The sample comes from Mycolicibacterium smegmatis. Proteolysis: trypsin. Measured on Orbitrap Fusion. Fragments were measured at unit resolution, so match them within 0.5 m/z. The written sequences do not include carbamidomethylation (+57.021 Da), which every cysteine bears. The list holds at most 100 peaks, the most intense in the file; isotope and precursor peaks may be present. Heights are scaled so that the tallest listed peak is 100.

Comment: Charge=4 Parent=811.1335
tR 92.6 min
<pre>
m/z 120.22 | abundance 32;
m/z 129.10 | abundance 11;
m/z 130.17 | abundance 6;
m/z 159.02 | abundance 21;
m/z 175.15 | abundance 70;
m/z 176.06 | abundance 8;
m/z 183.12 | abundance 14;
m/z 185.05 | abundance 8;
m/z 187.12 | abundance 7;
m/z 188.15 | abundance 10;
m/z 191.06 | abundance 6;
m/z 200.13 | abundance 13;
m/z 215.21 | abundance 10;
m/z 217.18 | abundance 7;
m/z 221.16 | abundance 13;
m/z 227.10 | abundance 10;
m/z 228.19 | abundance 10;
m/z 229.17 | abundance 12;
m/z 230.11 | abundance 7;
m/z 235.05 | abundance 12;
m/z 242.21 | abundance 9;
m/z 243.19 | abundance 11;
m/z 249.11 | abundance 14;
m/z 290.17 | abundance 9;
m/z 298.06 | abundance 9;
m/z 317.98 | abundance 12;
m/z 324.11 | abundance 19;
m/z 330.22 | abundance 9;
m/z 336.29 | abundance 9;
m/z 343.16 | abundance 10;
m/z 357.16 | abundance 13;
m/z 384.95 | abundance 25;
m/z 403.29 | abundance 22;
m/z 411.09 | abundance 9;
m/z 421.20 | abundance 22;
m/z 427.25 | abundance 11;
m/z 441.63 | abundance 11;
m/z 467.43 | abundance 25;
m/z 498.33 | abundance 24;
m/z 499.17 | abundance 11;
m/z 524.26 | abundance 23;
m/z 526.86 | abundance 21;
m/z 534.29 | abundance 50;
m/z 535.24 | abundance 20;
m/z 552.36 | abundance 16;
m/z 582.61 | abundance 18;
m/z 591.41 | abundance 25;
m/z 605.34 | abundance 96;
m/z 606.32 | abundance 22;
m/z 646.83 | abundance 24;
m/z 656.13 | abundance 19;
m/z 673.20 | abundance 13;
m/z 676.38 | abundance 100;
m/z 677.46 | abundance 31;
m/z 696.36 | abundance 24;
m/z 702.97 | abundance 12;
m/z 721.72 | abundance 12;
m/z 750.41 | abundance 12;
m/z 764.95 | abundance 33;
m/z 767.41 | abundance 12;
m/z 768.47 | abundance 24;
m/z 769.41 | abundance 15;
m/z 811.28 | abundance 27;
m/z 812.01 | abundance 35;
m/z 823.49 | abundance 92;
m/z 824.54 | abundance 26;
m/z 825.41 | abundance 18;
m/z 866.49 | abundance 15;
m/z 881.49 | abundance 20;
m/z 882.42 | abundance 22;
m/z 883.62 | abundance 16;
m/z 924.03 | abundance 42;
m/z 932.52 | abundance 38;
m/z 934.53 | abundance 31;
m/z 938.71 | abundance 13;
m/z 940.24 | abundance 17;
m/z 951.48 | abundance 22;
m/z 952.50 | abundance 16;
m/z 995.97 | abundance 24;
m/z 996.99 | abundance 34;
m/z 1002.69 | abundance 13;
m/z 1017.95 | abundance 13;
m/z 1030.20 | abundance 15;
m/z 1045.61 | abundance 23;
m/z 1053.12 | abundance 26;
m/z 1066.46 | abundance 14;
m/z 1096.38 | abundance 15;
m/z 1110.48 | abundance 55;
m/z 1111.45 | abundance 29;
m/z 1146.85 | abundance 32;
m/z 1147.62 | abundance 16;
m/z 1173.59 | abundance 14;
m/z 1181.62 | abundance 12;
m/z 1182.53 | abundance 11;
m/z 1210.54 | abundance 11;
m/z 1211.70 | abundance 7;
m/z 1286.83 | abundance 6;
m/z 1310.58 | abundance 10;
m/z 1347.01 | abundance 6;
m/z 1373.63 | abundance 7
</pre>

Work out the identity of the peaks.
120.22 (imm. F), 159.02 (imm. W), 175.15 (y1), 229.17 (b2), 290.17 (y2), 384.95 (b6^2), 421.20 (y3), 498.33 (b8^2), 524.26 (a4), 534.29 (y4), 535.24 (y4+i), 552.36 (b4), 605.34 (y5), 606.32 (y5+i), 676.38 (y6), 677.46 (y6+i), 768.47 (b6), 769.41 (b6+i), 823.49 (y7), 824.54 (y7+i), 881.49 (b7), 951.48 (y8), 952.50 (y8+i), 995.97 (b16^2), 1017.95 (y17^2), 1053.12 (b17^2), 1066.46 (y18^2), 1110.48 (b9), 1111.45 (b9+i), 1210.54 (b20^2)

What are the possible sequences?
1. IDWHTDLNDPHVRDYINGEQFAALMDR | 99%

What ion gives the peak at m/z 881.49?
Assignment for m/z 881.49: b7, i.e. the first 7 residues (IDWHTDL), charge 1+.

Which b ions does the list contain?
b2, b4, b6, b7, b8, b9, b16, b17 and b20.

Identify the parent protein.
Sulfurtransferase (MSMEG_1809, A0QTE3), residues 58 to 84.

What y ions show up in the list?
y1, y2, y3, y4, y5, y6, y7, y8, y17 and y18.